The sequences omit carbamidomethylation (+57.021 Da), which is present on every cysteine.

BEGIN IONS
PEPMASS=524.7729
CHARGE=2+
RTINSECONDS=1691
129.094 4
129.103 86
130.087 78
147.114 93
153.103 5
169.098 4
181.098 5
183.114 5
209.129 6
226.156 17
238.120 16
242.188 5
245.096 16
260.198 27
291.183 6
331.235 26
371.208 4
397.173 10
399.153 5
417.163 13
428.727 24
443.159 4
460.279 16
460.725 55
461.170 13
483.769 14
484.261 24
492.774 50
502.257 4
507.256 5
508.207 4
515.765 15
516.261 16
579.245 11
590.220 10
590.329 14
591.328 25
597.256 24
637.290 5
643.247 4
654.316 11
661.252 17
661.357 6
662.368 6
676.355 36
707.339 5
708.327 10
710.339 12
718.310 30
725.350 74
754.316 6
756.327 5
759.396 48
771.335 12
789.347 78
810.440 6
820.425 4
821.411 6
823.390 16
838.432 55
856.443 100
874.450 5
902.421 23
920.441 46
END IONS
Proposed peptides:
  KPM[Oxidation]SEEAIK (0.99)
Bonds covered: 7 of 8
Taxon: Homo sapiens
Stretches of unproven order: S4-E5
Annotated peaks: y1-H2O+ = 129.10, y1-NH3+ = 130.09, y1+ = 147.11, b2-NH3+ = 209.13, b2+ = 226.16, y2-H2O+ = 242.19, internal PM[Oxidation] = 245.10, y2+ = 260.20, y3+ = 331.24, internal SEEA = 417.16, y8-CH4SO++ = 428.73, y4+ = 460.28, y8++ = 460.73, internal PM[Oxidation]SE = 461.17, p-CH4SO++ = 492.77, p-H2O++ = 515.77, p-NH3++ = 516.26, b6-CH4SO+ = 654.32, internal PM[Oxidation]SEEA = 661.25, y6+ = 676.36, b6+ = 718.31, b7-CH4SO+ = 725.35, y7-CH4SO+ = 759.40, b7-H2O+ = 771.34, b7+ = 789.35, y7+ = 823.39, b8-CH4SO+ = 838.43, y8-CH4SO+ = 856.44, y8+ = 920.44

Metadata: The analysed material came from Homo sapiens. Fragmentation: HCD.